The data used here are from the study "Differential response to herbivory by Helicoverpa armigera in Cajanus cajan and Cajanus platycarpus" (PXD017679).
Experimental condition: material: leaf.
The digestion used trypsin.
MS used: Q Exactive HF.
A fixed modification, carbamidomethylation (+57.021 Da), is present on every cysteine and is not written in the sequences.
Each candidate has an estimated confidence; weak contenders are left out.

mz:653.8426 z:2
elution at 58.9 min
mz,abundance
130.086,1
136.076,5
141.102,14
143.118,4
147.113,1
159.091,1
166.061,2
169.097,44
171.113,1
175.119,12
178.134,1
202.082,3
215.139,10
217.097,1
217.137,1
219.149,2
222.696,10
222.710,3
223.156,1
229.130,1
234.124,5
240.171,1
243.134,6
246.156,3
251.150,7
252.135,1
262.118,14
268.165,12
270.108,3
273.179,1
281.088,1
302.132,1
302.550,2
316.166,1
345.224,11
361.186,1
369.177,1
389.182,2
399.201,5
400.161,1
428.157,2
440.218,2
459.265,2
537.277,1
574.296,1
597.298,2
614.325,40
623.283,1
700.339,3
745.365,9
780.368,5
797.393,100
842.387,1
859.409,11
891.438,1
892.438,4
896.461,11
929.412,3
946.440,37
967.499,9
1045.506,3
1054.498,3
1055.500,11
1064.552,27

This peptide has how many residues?
It has 11 residues.

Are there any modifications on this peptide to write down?
No, nothing to report.

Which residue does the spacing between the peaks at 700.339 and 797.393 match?
The difference is 97.054, which corresponds to proline (P), residue mass 97.053.

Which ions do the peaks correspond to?
136.08 imm(Y) | 141.10 internal PA-CO | 143.12 internal AV-CO | 169.10 internal PA | 171.11 internal AV | 175.12 y1 | 215.14 a2 | 229.13 y2-NH3 | 243.13 b2 | 246.16 y2 | 268.17 internal PAV | 389.18 internal PYQ | 399.20 y6++ | 440.22 y7-NH3++ | 537.28 y4 | 597.30 y10++ | 623.28 internal PYQYA | 700.34 y5 | 780.37 y6-NH3 | 797.39 y6 | 896.46 y7 | 967.50 y8 | 1064.55 y9

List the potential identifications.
{"IEPAVPYQYAR": "99%"}

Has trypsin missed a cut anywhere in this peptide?
The peptide contains none.

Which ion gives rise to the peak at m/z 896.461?
Ion: y7. m/z: 896.461. Corresponds to the last 7 residues (VPYQYAR), charge 1+.